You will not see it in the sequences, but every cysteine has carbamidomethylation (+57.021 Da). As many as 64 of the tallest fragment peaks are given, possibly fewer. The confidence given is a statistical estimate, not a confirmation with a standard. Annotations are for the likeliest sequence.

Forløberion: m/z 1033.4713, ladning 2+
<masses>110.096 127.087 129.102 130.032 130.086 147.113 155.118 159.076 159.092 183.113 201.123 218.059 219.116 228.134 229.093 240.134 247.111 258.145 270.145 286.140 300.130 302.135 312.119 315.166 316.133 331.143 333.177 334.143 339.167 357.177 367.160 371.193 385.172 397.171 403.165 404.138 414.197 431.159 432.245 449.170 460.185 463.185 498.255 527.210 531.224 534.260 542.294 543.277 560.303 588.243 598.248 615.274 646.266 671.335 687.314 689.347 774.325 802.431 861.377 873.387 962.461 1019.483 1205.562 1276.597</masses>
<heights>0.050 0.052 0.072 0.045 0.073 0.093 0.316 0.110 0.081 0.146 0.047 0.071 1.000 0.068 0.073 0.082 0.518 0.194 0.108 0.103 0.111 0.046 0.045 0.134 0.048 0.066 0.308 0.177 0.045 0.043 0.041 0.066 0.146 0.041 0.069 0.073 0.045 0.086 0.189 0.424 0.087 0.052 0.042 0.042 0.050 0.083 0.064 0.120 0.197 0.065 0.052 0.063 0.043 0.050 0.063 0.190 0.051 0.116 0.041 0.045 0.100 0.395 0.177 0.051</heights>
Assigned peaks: 333.177: y3, 432.245: y4, 560.303: y5, 689.347: y6, 802.431: y7, 962.461: y8, 1019.483: y9, 1205.562: y10, 1276.597: y11, 247.111: b2, 334.143: b3, 449.170: b4, 861.377: b8, 315.166: y3-H2O, 542.294: y5-H2O, 543.277: y5-NH3, 671.335: y6-H2O, 687.314: y12-NH3^2, 183.113: b2-CH4SO, 270.145: b3-CH4SO, 316.133: b3-H2O, 385.172: b4-CH4SO, 431.159: b4-H2O, 498.255: b5-CH4SO, 219.116: a2, 218.059: int GC, 228.134: int IN, 229.093: int NN, 240.134: int EK-H2O, 258.145: int EK, 300.130: int NNA, 302.135: int VSD, 331.143: int GCL, 339.167: int EQV-H2O, 357.177: int EQV, 371.193: int LEQ, 403.165: int CLE, 404.138: int WGC, 460.185: int GCLE, 531.224: int CLEQ, 159.092: immonium W
Putative IDs: {"M(ox)VSDINNAWGCLEQVEKG": "99%"}
Elemental formula: C86H136N24O31S2 | Theoretical neutral mass: 2064.9245 Da | Mass error: +1.7 ppm | Matched intensity: 79% | From protein: Alpha-actinin-1 (ACTN1, P12814) | Taxon: Homo sapiens | Neutral mass: 2064.928 Da | Residues the ladder does not order: M1-V2, I5-N7, E16-G18

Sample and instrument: The biological source of the sample is Homo sapiens. Recorded for this sample: clinical group: histologically normal; time: adult; material: platelets; extract: SDS-PAGE gel protein fractionation; method: gel fractionation, LTQ Orbitrap Velos; fraction: 33. Which fragmentation method? HCD.